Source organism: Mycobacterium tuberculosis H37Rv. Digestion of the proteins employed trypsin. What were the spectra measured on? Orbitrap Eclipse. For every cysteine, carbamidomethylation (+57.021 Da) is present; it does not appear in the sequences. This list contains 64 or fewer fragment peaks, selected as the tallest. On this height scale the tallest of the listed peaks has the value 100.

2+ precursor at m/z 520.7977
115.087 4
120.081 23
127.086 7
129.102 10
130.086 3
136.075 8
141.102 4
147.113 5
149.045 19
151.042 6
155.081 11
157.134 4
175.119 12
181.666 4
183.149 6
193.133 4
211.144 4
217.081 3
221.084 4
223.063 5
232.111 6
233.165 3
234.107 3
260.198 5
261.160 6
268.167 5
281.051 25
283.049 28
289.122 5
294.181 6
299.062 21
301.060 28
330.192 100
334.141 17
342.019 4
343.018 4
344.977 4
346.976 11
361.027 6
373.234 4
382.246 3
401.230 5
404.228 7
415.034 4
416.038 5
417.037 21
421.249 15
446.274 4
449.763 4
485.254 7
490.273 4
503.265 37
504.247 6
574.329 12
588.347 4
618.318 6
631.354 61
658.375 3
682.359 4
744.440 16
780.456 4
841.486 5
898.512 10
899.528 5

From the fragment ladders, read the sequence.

The uncharged mass of the precursor at m/z 520.7977 (2+) is 1039.581 Da.

Take water plus a proton (19.018) as the start and read the y series from the C-terminus:
y1 175.119: +156.101 = R
y3 404.228: +229.109 = a gap that could be Q + T
y5 574.329: +170.101 = a gap that could be A + V, or G + L/I
y6 631.354: +57.025 = G
y7 744.440: +113.086 = L/I
y8 841.486: +97.046 = P
y9 898.512: +57.026 = G
Delta (MH+ - last y): 142.08 = tentatively A + A

Reading, N- to C-terminus: {142.08}GPLG{170.101}{229.109}R (unresolved stretches are given as masses). Read L as L or I.

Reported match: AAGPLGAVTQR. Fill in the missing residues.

142.08: AA, 142.074 by calculation
170.101: AV, 170.106 by calculation
229.109: TQ, 229.106 by calculation
Peptide mass: 1039.577 Da (calculated).

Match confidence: 0.99
What each peak is:
ion	m/z
a2	115.087
y1	175.119
internal GPL	268.167
y3	404.228
y8^2	421.249
y9^2	449.763
y5	574.329
y6	631.354
y7	744.440
y8	841.486
y9	898.512